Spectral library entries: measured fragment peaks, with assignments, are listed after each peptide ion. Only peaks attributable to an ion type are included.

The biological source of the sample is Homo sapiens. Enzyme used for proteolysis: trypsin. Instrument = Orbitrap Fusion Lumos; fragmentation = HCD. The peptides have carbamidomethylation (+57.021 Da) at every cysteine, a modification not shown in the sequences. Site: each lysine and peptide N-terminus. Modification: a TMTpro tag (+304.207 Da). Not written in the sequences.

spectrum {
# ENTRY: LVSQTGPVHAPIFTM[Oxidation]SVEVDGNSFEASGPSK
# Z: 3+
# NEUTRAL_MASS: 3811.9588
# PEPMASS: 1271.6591
m/z (Th)	I	assignment
1598.7941	10	y13
1499.7244	20	y12
1384.6986	29	y11
1294.7397	36	b10
1266.7482	9	a10
1223.7036	47	b9
1213.6342	21	y9
1195.7100	14	a9
1126.6107	27	y8
1108.5907	41	y8-H2O
1108.0894	17	b18^2
1086.6455	68	b8
1058.6497	20	a8
1034.5615	10	b17-H2O^2
985.5295	14	b16-NH3^2
979.5353	37	y7
961.5267	10	y7-H2O
890.5248	49	b6
868.4975	20	b14-H2O^2+i
867.9946	13	b14-H2O^2
850.4933	73	y6
833.5030	29	b5
826.4765	22	b13^2
779.4565	83	y5
753.4442	35	b12^2+i
752.9429	27	b12^2
732.4564	25	b4
696.3999	11	b11^2
692.4250	100	y4
647.8745	81	b10^2
635.4036	75	y3
612.3559	93	b9^2
604.3978	17	b3
517.3659	41	b2
451.3192	42	y1
418.2977	52	b1
390.3028	19	a1
305.2138	20	intact tag
110.0710	27	Imm-H
}
Assignment confidence: 99%

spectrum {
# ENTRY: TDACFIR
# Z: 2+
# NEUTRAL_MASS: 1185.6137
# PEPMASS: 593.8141
m/z (Th)	I	assignment
1012.5023	7	b6
899.4242	39	b5
871.4279	9	a5
781.3648	8	y6
752.3559	36	b4
724.3613	6	a4
666.3388	100	y5
521.2887	42	b2
435.2714	5	y3
418.2446	6	y3-NH3
305.2142	18	intact tag
271.1759	8	y2-NH3
175.1187	43	y1
120.0806	16	Imm-F
}
Assignment confidence: 98%

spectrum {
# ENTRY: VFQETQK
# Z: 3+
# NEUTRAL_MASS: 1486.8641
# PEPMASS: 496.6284
m/z (Th)	I	assignment
909.4990	5	b5
891.4885	5	b5-H2O
808.4515	38	b4
791.4594	5	y4-H2O
791.4203	3	b4-NH3
780.4567	7	a4
680.4226	32	y3
679.4095	56	b3
651.4145	7	a3
579.3780	47	y2
562.3516	31	y2-NH3
561.3676	6	y2-H2O
551.3509	79	b2
523.3560	5	a2
490.6251	5	precursor-H2O^3
451.3197	100	y1
404.2826	92	b1
376.2877	12	a1
340.7159	4	y3^2
332.2033	3	y3-NH3^2
305.2142	15	intact tag
290.1927	3	y2^2
281.6794	11	y2-NH3^2
276.1341	8	internal FQ
258.1082	4	internal QE
230.1133	7	internal TQ
212.1028	3	internal TQ-H2O
120.0807	23	Imm-F
}
Assignment confidence: 99%